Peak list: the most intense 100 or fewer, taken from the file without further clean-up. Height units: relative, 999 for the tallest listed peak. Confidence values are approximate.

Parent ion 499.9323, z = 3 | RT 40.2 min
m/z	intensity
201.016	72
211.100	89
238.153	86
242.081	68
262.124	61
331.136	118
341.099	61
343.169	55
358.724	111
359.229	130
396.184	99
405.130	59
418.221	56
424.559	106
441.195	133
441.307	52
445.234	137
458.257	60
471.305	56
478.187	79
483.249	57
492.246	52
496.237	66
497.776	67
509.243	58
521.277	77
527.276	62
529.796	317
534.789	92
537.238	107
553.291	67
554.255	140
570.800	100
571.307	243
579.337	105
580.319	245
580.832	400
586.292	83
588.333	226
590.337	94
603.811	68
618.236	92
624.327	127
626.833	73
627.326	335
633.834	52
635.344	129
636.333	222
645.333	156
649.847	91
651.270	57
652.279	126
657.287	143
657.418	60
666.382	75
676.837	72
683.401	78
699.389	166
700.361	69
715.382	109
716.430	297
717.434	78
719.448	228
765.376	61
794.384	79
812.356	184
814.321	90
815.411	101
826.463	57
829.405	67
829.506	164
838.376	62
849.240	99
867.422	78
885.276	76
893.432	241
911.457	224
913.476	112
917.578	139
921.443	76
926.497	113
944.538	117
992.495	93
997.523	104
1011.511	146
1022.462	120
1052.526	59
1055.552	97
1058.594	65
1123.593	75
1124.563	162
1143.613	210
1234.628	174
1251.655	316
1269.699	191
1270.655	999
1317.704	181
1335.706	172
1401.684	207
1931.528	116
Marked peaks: 588.333 (y_5), 716.430 (y_6 +K), 358.724 (y_6++), 829.506 (y_7 +L), 944.538 (y_8 +D), 1058.594 (y_9 +N), 529.796 (y_9++), 571.307 (y_10++ +T[Dehydrated]), 1269.699 (y_11 +Q), 635.344 (y_11++), 554.255 (b_5), 521.277 (y_9-NH3++), 1123.593 (y_10-H2O), 1251.655 (y_11-H2O), 626.833 (y_11-NH3++), 537.238 (b_5-NH3), 651.270 (b_6-H2O), 893.432 (b_8-NH3), 1022.462 (b_9-NH3), 717.434 (y_6 iso1)
Best candidate: EVQT[Dehydrated]NDLKEVVNK
Assignment confidence: about even, 55%
Close rivals: E[Dehydrated]VQTNDLKEVVNK - less likely, 25%
The peaks do not settle the modification site.
Neutral mass: 1496.775 Da

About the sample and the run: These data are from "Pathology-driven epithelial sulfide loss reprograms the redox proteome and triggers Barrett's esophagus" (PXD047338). Derived from Homo sapiens. The sample: material: esophageal biopsy. The proteins underwent trypsin digestion. Measurements were performed with timsTOF Pro 2 as the instrument.